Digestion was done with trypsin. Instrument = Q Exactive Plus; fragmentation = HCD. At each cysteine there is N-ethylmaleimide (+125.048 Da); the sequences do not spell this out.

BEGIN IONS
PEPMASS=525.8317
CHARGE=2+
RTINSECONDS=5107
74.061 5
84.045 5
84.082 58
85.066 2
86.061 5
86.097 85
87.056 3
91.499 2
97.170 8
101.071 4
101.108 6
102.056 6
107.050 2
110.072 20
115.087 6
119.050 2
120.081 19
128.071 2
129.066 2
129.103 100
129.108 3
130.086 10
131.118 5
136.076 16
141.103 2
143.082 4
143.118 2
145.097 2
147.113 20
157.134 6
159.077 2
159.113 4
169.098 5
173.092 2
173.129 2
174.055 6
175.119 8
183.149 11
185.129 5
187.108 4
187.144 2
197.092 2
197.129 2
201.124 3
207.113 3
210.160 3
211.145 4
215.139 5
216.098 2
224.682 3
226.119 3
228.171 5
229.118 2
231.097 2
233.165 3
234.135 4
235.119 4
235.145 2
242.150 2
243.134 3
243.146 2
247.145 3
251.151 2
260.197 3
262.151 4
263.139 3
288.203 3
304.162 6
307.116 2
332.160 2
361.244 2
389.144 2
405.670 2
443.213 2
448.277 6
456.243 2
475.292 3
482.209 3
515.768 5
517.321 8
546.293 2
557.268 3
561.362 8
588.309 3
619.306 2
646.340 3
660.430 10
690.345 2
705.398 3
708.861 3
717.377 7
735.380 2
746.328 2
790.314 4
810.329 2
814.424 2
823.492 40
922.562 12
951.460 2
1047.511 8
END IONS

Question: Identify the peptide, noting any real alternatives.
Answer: KVYVISTLK, 99%

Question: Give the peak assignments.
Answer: 74.061 immonium T | 84.082 immonium K-NH3 | 86.097 immonium L/I | 101.108 a1 | 129.103 y1-H2O | 130.086 y1-NH3 | 136.076 immonium Y | 147.113 y1 | 210.160 b2-H2O | 211.145 b2-NH3 | 228.171 b2 | 260.197 y2 | 361.244 y3 | 448.277 y4 | 475.292 internal VYVI | 517.321 precursor-NH3²⁺ | 561.362 y5 | 660.430 y6 | 823.492 y7 | 922.562 y8

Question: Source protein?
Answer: Putative helicase Ski2 (tst, Q9BI21), residues 426 to 434.

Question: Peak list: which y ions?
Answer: y1, y2, y3, y4, y5, y6, y7 and y8.